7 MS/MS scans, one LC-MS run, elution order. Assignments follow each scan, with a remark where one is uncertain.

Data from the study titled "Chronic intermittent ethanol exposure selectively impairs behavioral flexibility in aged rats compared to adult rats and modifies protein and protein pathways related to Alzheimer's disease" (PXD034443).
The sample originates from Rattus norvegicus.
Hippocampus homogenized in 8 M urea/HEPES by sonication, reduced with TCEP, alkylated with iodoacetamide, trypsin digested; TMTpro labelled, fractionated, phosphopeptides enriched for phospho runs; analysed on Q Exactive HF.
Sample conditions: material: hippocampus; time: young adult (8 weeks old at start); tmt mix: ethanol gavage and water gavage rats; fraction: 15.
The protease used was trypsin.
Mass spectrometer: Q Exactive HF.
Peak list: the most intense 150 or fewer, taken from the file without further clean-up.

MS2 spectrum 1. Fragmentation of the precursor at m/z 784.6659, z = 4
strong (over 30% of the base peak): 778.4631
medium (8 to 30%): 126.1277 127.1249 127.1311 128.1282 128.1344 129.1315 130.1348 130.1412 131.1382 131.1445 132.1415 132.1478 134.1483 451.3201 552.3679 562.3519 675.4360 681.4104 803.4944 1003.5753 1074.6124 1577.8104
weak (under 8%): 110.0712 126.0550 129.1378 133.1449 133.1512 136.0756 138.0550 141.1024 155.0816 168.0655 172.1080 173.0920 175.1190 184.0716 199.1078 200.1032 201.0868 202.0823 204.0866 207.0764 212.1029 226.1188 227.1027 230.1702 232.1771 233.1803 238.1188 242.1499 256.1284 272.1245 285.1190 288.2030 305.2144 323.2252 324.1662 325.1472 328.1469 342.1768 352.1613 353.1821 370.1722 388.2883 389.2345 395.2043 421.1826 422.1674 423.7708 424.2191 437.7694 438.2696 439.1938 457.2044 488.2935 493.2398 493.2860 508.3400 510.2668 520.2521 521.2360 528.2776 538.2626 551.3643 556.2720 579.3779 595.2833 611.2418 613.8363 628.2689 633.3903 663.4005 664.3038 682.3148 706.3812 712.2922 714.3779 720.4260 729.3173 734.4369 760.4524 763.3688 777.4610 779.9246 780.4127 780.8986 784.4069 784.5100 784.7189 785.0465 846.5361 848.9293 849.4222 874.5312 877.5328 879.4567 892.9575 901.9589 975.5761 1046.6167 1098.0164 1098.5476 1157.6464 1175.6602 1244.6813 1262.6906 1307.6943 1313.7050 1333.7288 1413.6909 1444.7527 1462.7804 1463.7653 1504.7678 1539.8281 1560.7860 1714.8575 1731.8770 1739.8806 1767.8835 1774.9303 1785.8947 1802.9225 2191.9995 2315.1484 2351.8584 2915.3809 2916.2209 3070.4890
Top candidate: K[TMTpro]ELQAEATSSNNPGAPGTNSVPETK[TMTpro]
Match confidence: 90%
Alternative assignments: [TMTpro]-KELQAEATSSNNPGAPGTNSVPETK[TMTpro], 5%
Matched peaks for the first candidate:
m/z 451.3201: y1+
m/z 552.3679: y2+
m/z 681.4104: y3+
m/z 778.4631: y4+
m/z 877.5328: y5+
m/z 1333.7288: y10+
m/z 779.9246: y13++
m/z 562.3519: b2+
m/z 675.4360: b3+
m/z 803.4944: b4+
m/z 874.5312: b5+
m/z 437.7694: b5++
m/z 1003.5753: b6+
m/z 1074.6124: b7+
m/z 1175.6602: b8+
m/z 1262.6906: b9+
m/z 1463.7653: b11+
m/z 1577.8104: b12+
m/z 1731.8770: b14+
m/z 1802.9225: b15+
m/z 901.9589: b15++
m/z 663.4005: y3-H2O+
m/z 760.4524: y4-H2O+
m/z 1444.7527: y12-NH3+
m/z 2315.1484: y21-H2O+
m/z 493.2860: b6-H2O++
m/z 1157.6464: b8-H2O+
m/z 1244.6813: b9-H2O+
m/z 1560.7860: b12-NH3+
m/z 780.8986: b12-NH3++
m/z 1714.8575: b14-NH3+
m/z 1785.8947: b15-NH3+
m/z 892.9575: b15-H2O++
m/z 846.5361: a5+
m/z 975.5761: a6+
m/z 1046.6167: a7+
m/z 1774.9303: a15+
m/z 780.4127: parent-NH3++++
m/z 155.0816: internal PG
m/z 172.1080: internal QA-CO
m/z 173.0920: internal AT
m/z 184.0716: internal SN-H2O
m/z 199.1078: internal PE-CO
m/z 200.1032: internal QA
m/z 201.0868: internal AE
m/z 202.0823: internal SN
m/z 212.1029: internal NP
m/z 226.1188: internal PGA
m/z 227.1027: internal PE
m/z 238.1188: internal PGT-H2O
m/z 242.1499: internal LQ
m/z 256.1284: internal PGT
m/z 272.1245: internal AEA
m/z 370.1722: internal PGTN
m/z 457.2044: internal PGTNS
m/z 556.2720: internal PGTNSV
m/z 305.2144: intact tag
m/z 126.1277: reporter ion
m/z 127.1249: reporter ion
m/z 127.1311: reporter ion
m/z 128.1282: reporter ion
m/z 128.1344: reporter ion
m/z 129.1315: reporter ion
m/z 129.1378: reporter ion
m/z 130.1348: reporter ion
m/z 130.1412: reporter ion
m/z 131.1382: reporter ion
m/z 131.1445: reporter ion
m/z 132.1415: reporter ion
m/z 132.1478: reporter ion
m/z 133.1449: reporter ion
m/z 133.1512: reporter ion
m/z 134.1483: reporter ion
m/z 438.2696: b5++ 13C

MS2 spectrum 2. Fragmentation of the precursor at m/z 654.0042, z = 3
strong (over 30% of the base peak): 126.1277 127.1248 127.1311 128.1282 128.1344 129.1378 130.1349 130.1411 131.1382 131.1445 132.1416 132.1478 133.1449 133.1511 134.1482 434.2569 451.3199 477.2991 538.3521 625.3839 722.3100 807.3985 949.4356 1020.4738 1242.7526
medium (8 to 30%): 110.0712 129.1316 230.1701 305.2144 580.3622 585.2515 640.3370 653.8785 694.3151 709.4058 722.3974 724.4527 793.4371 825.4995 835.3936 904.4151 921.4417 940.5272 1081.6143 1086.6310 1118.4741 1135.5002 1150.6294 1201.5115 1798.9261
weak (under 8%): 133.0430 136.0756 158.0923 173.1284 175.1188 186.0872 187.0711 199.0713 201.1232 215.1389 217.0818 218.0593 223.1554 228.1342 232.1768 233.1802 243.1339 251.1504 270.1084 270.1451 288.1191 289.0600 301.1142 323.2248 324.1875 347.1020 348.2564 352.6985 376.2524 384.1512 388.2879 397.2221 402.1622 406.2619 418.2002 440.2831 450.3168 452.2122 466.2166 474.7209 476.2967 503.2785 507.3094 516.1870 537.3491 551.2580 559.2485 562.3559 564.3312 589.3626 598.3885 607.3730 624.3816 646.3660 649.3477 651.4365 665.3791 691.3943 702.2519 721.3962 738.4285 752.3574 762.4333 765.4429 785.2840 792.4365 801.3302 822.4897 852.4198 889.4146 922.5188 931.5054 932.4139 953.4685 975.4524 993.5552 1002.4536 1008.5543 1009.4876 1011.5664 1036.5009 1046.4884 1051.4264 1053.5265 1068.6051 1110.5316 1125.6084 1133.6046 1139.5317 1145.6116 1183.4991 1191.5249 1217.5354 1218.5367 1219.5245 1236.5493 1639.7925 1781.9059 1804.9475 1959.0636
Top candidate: [TMTpro]-EC[Trioxidation]HLNADTVSSK[TMTpro]
Match confidence: 90%
Alternative assignments: none
Matched peaks:
m/z 451.3199: y1+
m/z 538.3521: y2+
m/z 625.3839: y3+
m/z 724.4527: y4+
m/z 825.4995: y5+
m/z 940.5272: y6+
m/z 1011.5664: y7+
m/z 1125.6084: y8+
m/z 434.2569: b1+
m/z 585.2515: b2+
m/z 722.3100: b3+
m/z 835.3936: b4+
m/z 418.2002: b4++
m/z 949.4356: b5+
m/z 1020.4738: b6+
m/z 1135.5002: b7+
m/z 1236.5493: b8+
m/z 607.3730: y3-H2O+
m/z 922.5188: y6-H2O+
m/z 993.5552: y7-H2O+
m/z 932.4139: b5-NH3+
m/z 466.2166: b5-H2O++
m/z 1118.4741: b7-NH3+
m/z 559.2485: b7-H2O++
m/z 1219.5245: b8-NH3+
m/z 406.2619: a1+
m/z 694.3151: a3+
m/z 807.3985: a4+
m/z 921.4417: a5+
m/z 158.0923: internal NA-CO
m/z 173.1284: internal TV-CO
m/z 186.0872: internal NA
m/z 187.0711: internal AD
m/z 199.0713: internal DT-H2O
m/z 201.1232: internal TV
m/z 217.0818: internal DT
m/z 223.1554: internal HL-CO
m/z 228.1342: internal LN
m/z 251.1504: internal HL
m/z 270.1084: internal ADT-H2O
m/z 288.1191: internal ADT
m/z 289.0600: internal C[Trioxidation]H
m/z 301.1142: internal NAD
m/z 402.1622: internal NADT
m/z 516.1870: internal C[Trioxidation]HLN
m/z 110.0712: imm H
m/z 305.2144: intact tag
m/z 126.1277: reporter ion
m/z 127.1248: reporter ion
m/z 127.1311: reporter ion
m/z 128.1282: reporter ion
m/z 128.1344: reporter ion
m/z 129.1316: reporter ion
m/z 129.1378: reporter ion
m/z 130.1349: reporter ion
m/z 130.1411: reporter ion
m/z 131.1382: reporter ion
m/z 131.1445: reporter ion
m/z 132.1416: reporter ion
m/z 132.1478: reporter ion
m/z 133.1449: reporter ion
m/z 133.1511: reporter ion
m/z 134.1482: reporter ion

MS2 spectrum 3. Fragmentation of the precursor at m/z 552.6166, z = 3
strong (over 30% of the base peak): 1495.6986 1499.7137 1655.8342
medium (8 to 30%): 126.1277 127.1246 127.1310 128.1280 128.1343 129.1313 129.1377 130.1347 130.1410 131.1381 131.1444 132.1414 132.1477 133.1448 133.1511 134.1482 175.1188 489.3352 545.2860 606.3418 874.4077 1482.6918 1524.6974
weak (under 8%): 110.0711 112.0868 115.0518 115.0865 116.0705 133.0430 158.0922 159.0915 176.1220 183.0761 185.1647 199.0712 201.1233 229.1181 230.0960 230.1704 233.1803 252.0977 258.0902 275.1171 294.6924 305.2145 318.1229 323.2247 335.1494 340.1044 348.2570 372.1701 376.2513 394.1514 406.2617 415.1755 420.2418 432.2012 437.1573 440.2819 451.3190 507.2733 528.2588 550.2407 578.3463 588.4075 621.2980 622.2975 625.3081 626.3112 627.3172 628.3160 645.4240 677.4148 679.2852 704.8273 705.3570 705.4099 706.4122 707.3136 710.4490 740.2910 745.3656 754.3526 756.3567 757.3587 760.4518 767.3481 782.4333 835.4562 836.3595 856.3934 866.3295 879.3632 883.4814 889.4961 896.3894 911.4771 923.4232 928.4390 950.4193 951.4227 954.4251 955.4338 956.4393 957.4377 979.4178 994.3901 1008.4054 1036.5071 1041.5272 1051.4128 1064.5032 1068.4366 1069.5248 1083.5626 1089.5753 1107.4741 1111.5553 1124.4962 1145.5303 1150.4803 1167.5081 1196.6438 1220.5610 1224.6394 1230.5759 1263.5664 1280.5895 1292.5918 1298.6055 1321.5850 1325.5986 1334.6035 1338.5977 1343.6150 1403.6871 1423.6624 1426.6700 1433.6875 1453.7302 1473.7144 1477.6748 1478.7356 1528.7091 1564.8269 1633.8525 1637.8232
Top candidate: [TMTpro]-ALVGDEAELPC[Carbamidomethyl]R, carrying a sodium ion in place of a proton (+21.982 Da) at an undetermined site
Match confidence: 90%
Alternative assignments: none
Matched peaks:
m/z 175.1188: y1+
m/z 335.1494: y2+
m/z 432.2012: y3+
m/z 545.2860: y4+
m/z 745.3656: y6+
m/z 874.4077: y7+
m/z 1068.4366: y9+
m/z 1167.5081: y10+
m/z 1280.5895: y11+
m/z 376.2513: b1+
m/z 489.3352: b2+
m/z 588.4075: b3+
m/z 645.4240: b4+
m/z 782.4333: b5+
m/z 911.4771: b6+
m/z 1111.5553: b8+
m/z 1224.6394: b9+
m/z 158.0922: y1-NH3+
m/z 318.1229: y2-NH3+
m/z 415.1755: y3-NH3+
m/z 528.2588: y4-NH3+
m/z 856.3934: y7-H2O+
m/z 994.3901: y8-NH3+
m/z 1051.4128: y9-NH3+
m/z 1150.4803: y10-NH3+
m/z 1263.5664: y11-NH3+
m/z 348.2570: a1+
m/z 883.4814: a6+
m/z 1083.5626: a8+
m/z 1196.6438: a9+
m/z 1655.8342: parent+
m/z 112.0868: imm R-NH3
m/z 133.0430: imm C(cam)
m/z 305.2145: intact tag
m/z 126.1277: reporter ion
m/z 127.1246: reporter ion
m/z 127.1310: reporter ion
m/z 128.1280: reporter ion
m/z 128.1343: reporter ion
m/z 129.1313: reporter ion
m/z 129.1377: reporter ion
m/z 130.1347: reporter ion
m/z 130.1410: reporter ion
m/z 131.1381: reporter ion
m/z 131.1444: reporter ion
m/z 132.1414: reporter ion
m/z 132.1477: reporter ion
m/z 133.1448: reporter ion
m/z 133.1511: reporter ion
m/z 134.1482: reporter ion
m/z 176.1220: y1+ 13C

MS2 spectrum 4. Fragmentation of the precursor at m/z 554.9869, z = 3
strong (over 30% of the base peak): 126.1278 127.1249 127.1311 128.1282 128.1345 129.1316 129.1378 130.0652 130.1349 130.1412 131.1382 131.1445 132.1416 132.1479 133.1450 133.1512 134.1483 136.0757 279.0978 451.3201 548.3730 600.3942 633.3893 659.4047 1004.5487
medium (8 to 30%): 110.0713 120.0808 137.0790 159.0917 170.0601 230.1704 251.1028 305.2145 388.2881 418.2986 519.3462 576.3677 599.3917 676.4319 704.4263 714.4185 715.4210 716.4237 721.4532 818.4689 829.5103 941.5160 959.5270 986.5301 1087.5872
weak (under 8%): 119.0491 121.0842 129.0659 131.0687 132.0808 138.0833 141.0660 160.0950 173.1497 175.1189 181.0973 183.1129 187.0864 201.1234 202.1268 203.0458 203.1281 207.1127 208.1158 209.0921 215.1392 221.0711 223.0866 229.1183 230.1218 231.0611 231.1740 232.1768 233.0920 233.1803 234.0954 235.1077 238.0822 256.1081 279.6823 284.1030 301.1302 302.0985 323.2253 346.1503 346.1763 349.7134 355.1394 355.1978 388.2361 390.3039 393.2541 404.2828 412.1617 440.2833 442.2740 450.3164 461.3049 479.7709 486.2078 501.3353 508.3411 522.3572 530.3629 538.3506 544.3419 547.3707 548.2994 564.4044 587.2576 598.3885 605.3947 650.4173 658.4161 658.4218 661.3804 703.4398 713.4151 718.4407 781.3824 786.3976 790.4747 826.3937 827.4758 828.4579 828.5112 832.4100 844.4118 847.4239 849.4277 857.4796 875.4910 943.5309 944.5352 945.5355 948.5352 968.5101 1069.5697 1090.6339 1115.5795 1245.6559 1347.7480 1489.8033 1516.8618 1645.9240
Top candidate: [TMTpro]-LTGGANWQ[Ammonia-loss]PK[TMTpro]
Match confidence: 40%
Alternative assignments: none
Matched peaks:
m/z 451.3201: y1+
m/z 548.3730: y2+
m/z 659.4047: y3+
m/z 959.5270: y5+
m/z 1087.5872: y7+
m/z 1245.6559: y9+
m/z 418.2986: b1+
m/z 519.3462: b2+
m/z 576.3677: b3+
m/z 633.3893: b4+
m/z 704.4263: b5+
m/z 818.4689: b6+
m/z 1004.5487: b7+
m/z 1115.5795: b8+
m/z 530.3629: y2-H2O+
m/z 827.4758: y4-H2O+
m/z 828.4579: y4-NH3+
m/z 501.3353: b2-H2O+
m/z 986.5301: b7-H2O+
m/z 390.3039: a1+
m/z 605.3947: a4+
m/z 676.4319: a5+
m/z 790.4747: a6+
m/z 129.0659: internal GA
m/z 181.0973: internal Q[Ammonia-loss]P-CO
m/z 209.0921: internal Q[Ammonia-loss]P
m/z 301.1302: internal NW
m/z 412.1617: internal NWQ[Ammonia-loss]
m/z 159.0917: imm W
m/z 305.2145: intact tag
m/z 126.1278: reporter ion
m/z 127.1249: reporter ion
m/z 127.1311: reporter ion
m/z 128.1282: reporter ion
m/z 128.1345: reporter ion
m/z 129.1316: reporter ion
m/z 129.1378: reporter ion
m/z 130.1349: reporter ion
m/z 130.1412: reporter ion
m/z 131.1382: reporter ion
m/z 131.1445: reporter ion
m/z 132.1416: reporter ion
m/z 132.1479: reporter ion
m/z 133.1450: reporter ion
m/z 133.1512: reporter ion
m/z 134.1483: reporter ion
m/z 160.0950: imm W 13C

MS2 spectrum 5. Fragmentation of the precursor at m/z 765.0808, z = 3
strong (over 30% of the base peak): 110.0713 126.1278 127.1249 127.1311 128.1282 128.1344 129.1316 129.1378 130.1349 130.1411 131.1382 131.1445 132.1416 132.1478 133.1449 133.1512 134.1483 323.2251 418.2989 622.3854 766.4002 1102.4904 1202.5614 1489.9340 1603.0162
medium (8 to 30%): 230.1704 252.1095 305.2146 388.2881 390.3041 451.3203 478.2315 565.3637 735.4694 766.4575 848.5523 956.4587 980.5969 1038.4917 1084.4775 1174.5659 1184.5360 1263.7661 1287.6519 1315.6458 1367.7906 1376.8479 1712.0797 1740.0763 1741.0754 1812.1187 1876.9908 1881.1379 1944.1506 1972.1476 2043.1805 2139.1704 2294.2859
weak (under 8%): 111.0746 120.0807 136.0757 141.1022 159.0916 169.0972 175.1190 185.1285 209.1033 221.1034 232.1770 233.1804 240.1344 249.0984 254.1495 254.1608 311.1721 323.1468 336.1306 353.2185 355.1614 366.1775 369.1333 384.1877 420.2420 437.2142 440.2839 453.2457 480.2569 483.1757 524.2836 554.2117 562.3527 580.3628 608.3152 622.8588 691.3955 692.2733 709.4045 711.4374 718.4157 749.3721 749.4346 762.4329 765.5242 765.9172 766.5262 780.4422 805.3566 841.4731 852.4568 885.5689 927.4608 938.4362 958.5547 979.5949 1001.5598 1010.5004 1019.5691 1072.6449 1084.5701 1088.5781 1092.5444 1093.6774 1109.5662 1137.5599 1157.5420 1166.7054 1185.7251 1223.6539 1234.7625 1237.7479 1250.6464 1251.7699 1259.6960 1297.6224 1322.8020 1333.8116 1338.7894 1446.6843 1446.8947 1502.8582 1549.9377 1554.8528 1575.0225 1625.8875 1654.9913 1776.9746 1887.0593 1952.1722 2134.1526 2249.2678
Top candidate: [TMTpro]-QHSNSN[Ammonia-loss]M[Oxidation]VIMLIGNK[TMTpro]
Match confidence: 30%
Alternative assignments: [TMTpro]-QHSN[Ammonia-loss]SNM[Oxidation]VIMLIGNK[TMTpro], 25%; [TMTpro]-Q[Ammonia-loss]HSNSNM[Oxidation]VIMLIGNK[TMTpro], 15%
Matched peaks for the first candidate:
m/z 451.3203: y1+
m/z 565.3637: y2+
m/z 622.3854: y3+
m/z 735.4694: y4+
m/z 848.5523: y5+
m/z 979.5949: y6+
m/z 1338.7894: y9+
m/z 478.2315: b6++
m/z 1102.4904: b7+
m/z 938.4362: b6-NH3+
m/z 1038.4917: b7-CH4SO+
m/z 1084.4775: b7-H2O+
m/z 1137.5599: b8-CH4SO+
m/z 1184.5360: b8-NH3+
m/z 1250.6464: b9-CH4SO+
m/z 1297.6224: b9-NH3+
m/z 110.0713: imm H
m/z 305.2146: intact tag
m/z 126.1278: reporter ion
m/z 127.1249: reporter ion
m/z 127.1311: reporter ion
m/z 128.1282: reporter ion
m/z 128.1344: reporter ion
m/z 129.1316: reporter ion
m/z 129.1378: reporter ion
m/z 130.1349: reporter ion
m/z 130.1411: reporter ion
m/z 131.1382: reporter ion
m/z 131.1445: reporter ion
m/z 132.1416: reporter ion
m/z 132.1478: reporter ion
m/z 133.1449: reporter ion
m/z 133.1512: reporter ion
m/z 134.1483: reporter ion
m/z 111.0746: imm H 13C

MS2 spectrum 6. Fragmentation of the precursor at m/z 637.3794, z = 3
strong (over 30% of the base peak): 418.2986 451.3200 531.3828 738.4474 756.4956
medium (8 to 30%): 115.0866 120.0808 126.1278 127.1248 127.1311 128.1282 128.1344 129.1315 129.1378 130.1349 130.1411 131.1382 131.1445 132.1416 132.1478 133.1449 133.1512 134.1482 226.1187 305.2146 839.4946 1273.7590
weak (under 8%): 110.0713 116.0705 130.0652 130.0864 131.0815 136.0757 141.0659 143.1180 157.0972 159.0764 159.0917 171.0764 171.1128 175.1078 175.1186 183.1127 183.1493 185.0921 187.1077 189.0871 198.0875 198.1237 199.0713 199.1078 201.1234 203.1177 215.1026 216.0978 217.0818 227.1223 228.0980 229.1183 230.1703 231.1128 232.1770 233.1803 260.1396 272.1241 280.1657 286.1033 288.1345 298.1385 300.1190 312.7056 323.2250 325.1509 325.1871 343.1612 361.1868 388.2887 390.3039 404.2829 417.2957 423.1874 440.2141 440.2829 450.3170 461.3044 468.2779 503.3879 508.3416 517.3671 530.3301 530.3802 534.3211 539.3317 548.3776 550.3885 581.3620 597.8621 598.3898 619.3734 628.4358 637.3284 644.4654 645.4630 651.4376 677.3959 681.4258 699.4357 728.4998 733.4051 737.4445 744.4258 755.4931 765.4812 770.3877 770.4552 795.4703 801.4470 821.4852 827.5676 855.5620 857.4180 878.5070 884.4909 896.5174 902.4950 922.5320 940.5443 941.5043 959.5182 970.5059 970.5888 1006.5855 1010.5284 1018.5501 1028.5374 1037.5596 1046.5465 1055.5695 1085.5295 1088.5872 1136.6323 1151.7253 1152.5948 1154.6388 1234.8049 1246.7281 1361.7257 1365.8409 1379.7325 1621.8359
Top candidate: [TMTpro]-LLPQVDTTGT[Dehydrated]FK[TMTpro]
Match confidence: 65%
Alternative assignments: [TMTpro]-LLPQVDTT[Dehydrated]GTFK[TMTpro], 15%
Matched peaks for the first candidate:
m/z 451.3200: y1+
m/z 598.3898: y2+
m/z 681.4258: y3+
m/z 738.4474: y4+
m/z 839.4946: y5+
m/z 940.5443: y6+
m/z 1055.5695: y7+
m/z 1154.6388: y8+
m/z 418.2986: b1+
m/z 531.3828: b2+
m/z 628.4358: b3+
m/z 756.4956: b4+
m/z 855.5620: b5+
m/z 970.5888: b6+
m/z 581.3620: y2-NH3+
m/z 821.4852: y5-H2O+
m/z 922.5320: y6-H2O+
m/z 1037.5596: y7-H2O+
m/z 1136.6323: y8-H2O+
m/z 390.3039: a1+
m/z 503.3879: a2+
m/z 728.4998: a4+
m/z 827.5676: a5+
m/z 131.0815: internal TG-CO
m/z 141.0659: internal GT[Dehydrated]
m/z 159.0764: internal TG
m/z 187.1077: internal VD-CO
m/z 189.0871: internal DT-CO
m/z 198.1237: internal PQ-CO
m/z 199.0713: internal DT-H2O
m/z 203.1177: internal T[Dehydrated]F-CO
m/z 215.1026: internal VD
m/z 217.0818: internal DT
m/z 226.1187: internal PQ
m/z 231.1128: internal T[Dehydrated]F
m/z 288.1345: internal GT[Dehydrated]F
m/z 325.1871: internal PQV
m/z 343.1612: internal QVD
m/z 440.2141: internal PQVD
m/z 120.0808: imm F
m/z 305.2146: intact tag
m/z 126.1278: reporter ion
m/z 127.1248: reporter ion
m/z 127.1311: reporter ion
m/z 128.1282: reporter ion
m/z 128.1344: reporter ion
m/z 129.1315: reporter ion
m/z 129.1378: reporter ion
m/z 130.1349: reporter ion
m/z 130.1411: reporter ion
m/z 131.1382: reporter ion
m/z 131.1445: reporter ion
m/z 132.1416: reporter ion
m/z 132.1478: reporter ion
m/z 133.1449: reporter ion
m/z 133.1512: reporter ion
m/z 134.1482: reporter ion
m/z 227.1223: internal PQ 13C

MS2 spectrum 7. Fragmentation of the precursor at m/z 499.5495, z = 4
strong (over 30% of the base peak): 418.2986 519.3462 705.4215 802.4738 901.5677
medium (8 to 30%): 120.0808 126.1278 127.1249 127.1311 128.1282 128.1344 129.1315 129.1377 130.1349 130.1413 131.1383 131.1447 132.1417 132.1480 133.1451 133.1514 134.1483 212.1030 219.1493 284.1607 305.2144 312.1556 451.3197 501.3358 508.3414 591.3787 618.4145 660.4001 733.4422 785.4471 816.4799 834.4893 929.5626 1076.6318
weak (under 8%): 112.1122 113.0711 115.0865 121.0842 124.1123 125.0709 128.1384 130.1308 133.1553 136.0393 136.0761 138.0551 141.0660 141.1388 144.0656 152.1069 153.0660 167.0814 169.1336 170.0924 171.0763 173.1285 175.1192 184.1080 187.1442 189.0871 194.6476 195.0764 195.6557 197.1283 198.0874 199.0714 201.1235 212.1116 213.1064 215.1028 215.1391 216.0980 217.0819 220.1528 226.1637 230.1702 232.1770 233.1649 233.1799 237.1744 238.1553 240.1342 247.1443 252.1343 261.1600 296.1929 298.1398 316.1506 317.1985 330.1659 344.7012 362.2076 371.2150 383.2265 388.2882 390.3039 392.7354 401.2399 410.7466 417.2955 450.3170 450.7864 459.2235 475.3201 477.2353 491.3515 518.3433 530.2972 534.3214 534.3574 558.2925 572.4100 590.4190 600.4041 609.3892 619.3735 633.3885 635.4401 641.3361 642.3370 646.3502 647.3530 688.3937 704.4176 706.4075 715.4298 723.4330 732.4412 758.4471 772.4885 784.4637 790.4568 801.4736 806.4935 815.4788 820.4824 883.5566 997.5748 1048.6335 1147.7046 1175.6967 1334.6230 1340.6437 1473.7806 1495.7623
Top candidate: [TMTpro]-LTVDTIFVPNT[Dehydrated]GK[TMTpro]
Match confidence: 75%
Alternative assignments: [TMTpro]-LTVDT[Dehydrated]IFVPNTGK[TMTpro], 5%
Matched peaks for the first candidate:
m/z 451.3197: y1+
m/z 226.1637: y1++
m/z 508.3414: y2+
m/z 591.3787: y3+
m/z 296.1929: y3++
m/z 705.4215: y4+
m/z 802.4738: y5+
m/z 418.2986: b1+
m/z 519.3462: b2+
m/z 618.4145: b3+
m/z 733.4422: b4+
m/z 834.4893: b5+
m/z 688.3937: y4-NH3+
m/z 344.7012: y4-NH3++
m/z 784.4637: y5-H2O+
m/z 785.4471: y5-NH3+
m/z 392.7354: y5-H2O++
m/z 501.3358: b2-H2O+
m/z 600.4041: b3-H2O+
m/z 715.4298: b4-H2O+
m/z 816.4799: b5-H2O+
m/z 929.5626: b6-H2O+
m/z 1076.6318: b7-H2O+
m/z 1175.6967: b8-H2O+
m/z 390.3039: a1+
m/z 491.3515: a2+
m/z 590.4190: a3+
m/z 806.4935: a5+
m/z 113.0711: internal T[Dehydrated]G-CO
m/z 141.0660: internal T[Dehydrated]G
m/z 169.1336: internal VP-CO
m/z 170.0924: internal NT[Dehydrated]-CO
m/z 173.1285: internal TV-CO
m/z 184.1080: internal PN-CO
m/z 187.1442: internal TI-CO
m/z 189.0871: internal DT-CO
m/z 197.1283: internal VP
m/z 198.0874: internal NT[Dehydrated]
m/z 199.0714: internal DT-H2O
m/z 201.1235: internal TV
m/z 212.1030: internal PN
m/z 215.1028: internal VD
m/z 215.1391: internal TI
m/z 217.0819: internal DT
m/z 219.1493: internal FV-CO
m/z 233.1649: internal IF-CO
m/z 247.1443: internal FV
m/z 261.1600: internal IF
m/z 298.1398: internal TVD-H2O
m/z 312.1556: internal DTI-H2O
m/z 316.1506: internal TVD
m/z 330.1659: internal DTI
m/z 362.2076: internal TIF
m/z 477.2353: internal DTIF
m/z 120.0808: imm F
m/z 305.2144: intact tag
m/z 126.1278: reporter ion
m/z 127.1249: reporter ion
m/z 127.1311: reporter ion
m/z 128.1282: reporter ion
m/z 128.1344: reporter ion
m/z 128.1384: reporter ion
m/z 129.1315: reporter ion
m/z 129.1377: reporter ion
m/z 130.1308: reporter ion
m/z 130.1349: reporter ion
m/z 130.1413: reporter ion
m/z 131.1383: reporter ion
m/z 131.1447: reporter ion
m/z 132.1417: reporter ion
m/z 132.1480: reporter ion
m/z 133.1451: reporter ion
m/z 133.1514: reporter ion
m/z 133.1553: reporter ion
m/z 134.1483: reporter ion
m/z 121.0842: imm F 13C
m/z 213.1064: internal PN 13C
m/z 220.1528: internal FV-CO 13C